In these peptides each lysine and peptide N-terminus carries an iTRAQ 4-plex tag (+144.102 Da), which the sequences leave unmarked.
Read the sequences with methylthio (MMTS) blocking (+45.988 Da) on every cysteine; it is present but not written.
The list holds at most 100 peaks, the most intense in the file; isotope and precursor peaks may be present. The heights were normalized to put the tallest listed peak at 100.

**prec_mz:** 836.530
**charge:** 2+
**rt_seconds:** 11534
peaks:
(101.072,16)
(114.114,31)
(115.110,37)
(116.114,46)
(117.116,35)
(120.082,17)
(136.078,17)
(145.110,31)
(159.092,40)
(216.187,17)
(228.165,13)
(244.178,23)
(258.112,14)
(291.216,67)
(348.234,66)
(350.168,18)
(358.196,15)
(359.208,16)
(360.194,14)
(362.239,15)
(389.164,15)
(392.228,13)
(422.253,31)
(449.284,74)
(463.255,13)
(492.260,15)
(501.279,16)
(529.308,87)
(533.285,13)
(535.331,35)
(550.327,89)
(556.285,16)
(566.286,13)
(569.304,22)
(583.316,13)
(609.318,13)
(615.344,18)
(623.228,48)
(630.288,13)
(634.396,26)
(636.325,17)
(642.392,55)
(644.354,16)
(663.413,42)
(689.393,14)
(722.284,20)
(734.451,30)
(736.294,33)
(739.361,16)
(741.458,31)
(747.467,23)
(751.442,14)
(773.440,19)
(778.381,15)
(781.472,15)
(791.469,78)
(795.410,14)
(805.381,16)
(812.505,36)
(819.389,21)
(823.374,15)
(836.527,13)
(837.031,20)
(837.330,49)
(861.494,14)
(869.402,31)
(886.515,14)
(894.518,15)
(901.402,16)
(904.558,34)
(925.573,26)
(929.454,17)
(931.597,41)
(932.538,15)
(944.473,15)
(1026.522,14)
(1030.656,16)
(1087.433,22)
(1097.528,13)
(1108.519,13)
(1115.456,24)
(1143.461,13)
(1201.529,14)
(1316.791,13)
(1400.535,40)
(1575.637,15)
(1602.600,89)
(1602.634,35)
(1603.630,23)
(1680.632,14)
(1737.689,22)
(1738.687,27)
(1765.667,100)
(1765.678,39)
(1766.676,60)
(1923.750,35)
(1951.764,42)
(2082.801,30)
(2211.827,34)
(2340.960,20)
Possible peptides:
1. VIGDLVAILVLMK	0.99
Modified residues: only the fixed ones; Calculated monoisotopic mass: 1671.0612 Da; Explained intensity: 24%; Bonds covered: 10 of 12; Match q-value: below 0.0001; From protein: Argininosuccinate lyase (argH, A0A2W1KDB3); Residues: 300-312; Taxon: Acidithiobacillus ferrooxidans; Order not fixed by the main ion series: I2-D4
Peaks accounted for:
* 114.114 = reporter ion
* 115.110 = reporter ion
* 116.114 = reporter ion
* 117.116 = reporter ion
* 145.110 = whole tag
* 216.187 = a1+
* 244.178 = b1+
* 291.216 = y1+
* 422.253 = y2+
* 529.308 = b4+
* 535.331 = y3+
* 634.396 = y4+
* 642.392 = b5+
* 741.458 = b6+
* 812.505 = b7+
* 925.573 = b8+
* 931.597 = y7+

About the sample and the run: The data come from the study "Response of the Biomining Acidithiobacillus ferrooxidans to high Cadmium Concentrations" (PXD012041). The sample derives from Acidithiobacillus ferrooxidans ATCC 53993. Recorded for this sample: strain: ATCC 53993; material: cells; itraq mix: control (114), adapted to 100 mM CdSO4 (115), 60 min shock in 75 mM CdSO4 (116). The peptides come from proteins digested with trypsin. MS used: TripleTOF 5600.